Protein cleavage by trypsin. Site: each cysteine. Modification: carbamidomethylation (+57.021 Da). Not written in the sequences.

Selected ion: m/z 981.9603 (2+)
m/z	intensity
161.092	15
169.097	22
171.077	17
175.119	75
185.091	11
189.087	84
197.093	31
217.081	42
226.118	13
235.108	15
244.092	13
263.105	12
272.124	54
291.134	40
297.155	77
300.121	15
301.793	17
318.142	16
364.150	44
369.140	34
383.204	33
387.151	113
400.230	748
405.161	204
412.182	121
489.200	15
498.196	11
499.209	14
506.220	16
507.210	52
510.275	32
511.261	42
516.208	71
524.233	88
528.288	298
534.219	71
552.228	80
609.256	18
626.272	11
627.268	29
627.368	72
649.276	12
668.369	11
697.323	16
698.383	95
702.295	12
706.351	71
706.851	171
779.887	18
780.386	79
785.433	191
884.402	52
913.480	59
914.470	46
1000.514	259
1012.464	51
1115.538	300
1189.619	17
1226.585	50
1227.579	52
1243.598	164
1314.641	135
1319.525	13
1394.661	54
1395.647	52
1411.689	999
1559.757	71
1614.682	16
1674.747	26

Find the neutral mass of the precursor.
1961.906 Da, calculated as (m/z − 1.00728) × 2.

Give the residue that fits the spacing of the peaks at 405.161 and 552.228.
The gap equals 147.067 and corresponds to phenylalanine (F), which has a residue mass of 147.068.

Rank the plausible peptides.
- STTDFPAQDSQSAVQPQR - 99%

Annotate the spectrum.
a(2)	161.092
PA internal	169.097
b(2)-18	171.077
y(1)	175.119
b(2)	189.087
TD internal	217.081
QP internal	226.118
DF-28 internal	235.108
QD internal	244.092
DF internal	263.105
b(3)-18	272.124
PAQ internal	297.155
TDF internal	364.150
y(3)-17	383.204
b(4)-18	387.151
y(3)	400.230
b(4)	405.161
PAQD internal	412.182
y(4)-18	510.275
y(4)-17	511.261
a(5)	524.233
y(4)	528.288
b(5)-18	534.219
b(5)	552.228
PAQDSQ internal	627.268
y(5)	627.368
b(6)	649.276
y(6)	698.383
y(13)^2+	706.351
y(14)^2+	779.887
y(7)	785.433
y(8)	913.480
y(9)	1000.514
y(10)	1115.538
y(11)-17	1226.585
y(11)-17 iso1	1227.579
y(11)	1243.598
y(12)	1314.641
b(13)-17	1319.525
y(13)-17	1394.661
y(13)	1411.689

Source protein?
Uncharacterized protein (SMACR_05018, A0A8S8ZZN2), residues 240 to 257.

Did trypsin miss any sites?
It has none.